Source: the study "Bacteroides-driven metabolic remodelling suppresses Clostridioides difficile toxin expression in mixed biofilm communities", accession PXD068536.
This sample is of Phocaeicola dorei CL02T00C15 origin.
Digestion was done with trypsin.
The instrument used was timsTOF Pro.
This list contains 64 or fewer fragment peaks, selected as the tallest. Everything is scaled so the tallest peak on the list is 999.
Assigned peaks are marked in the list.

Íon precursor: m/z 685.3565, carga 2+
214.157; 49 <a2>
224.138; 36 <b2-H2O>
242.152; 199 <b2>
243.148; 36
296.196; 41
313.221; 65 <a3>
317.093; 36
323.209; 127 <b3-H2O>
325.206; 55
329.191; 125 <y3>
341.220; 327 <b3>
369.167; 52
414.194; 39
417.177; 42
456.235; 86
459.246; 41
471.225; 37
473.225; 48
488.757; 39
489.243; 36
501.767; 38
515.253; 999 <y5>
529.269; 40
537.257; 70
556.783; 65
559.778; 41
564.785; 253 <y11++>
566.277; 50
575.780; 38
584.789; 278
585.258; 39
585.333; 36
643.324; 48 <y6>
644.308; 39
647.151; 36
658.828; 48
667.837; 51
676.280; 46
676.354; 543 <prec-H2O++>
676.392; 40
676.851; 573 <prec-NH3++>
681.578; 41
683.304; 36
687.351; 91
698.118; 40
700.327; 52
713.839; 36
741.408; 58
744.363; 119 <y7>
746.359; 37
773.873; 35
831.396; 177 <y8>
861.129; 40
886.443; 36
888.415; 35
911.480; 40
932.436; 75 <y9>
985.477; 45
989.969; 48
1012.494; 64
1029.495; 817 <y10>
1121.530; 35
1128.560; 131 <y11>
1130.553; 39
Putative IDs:
* QIVPTSTQGEGPR [99%]
Monoisotopic mass: 1368.6997 Da | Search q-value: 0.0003 | Measured neutral mass: 1368.698 Da | Residues whose order the peaks leave open: Q1-I2, G9-E10, G11-R13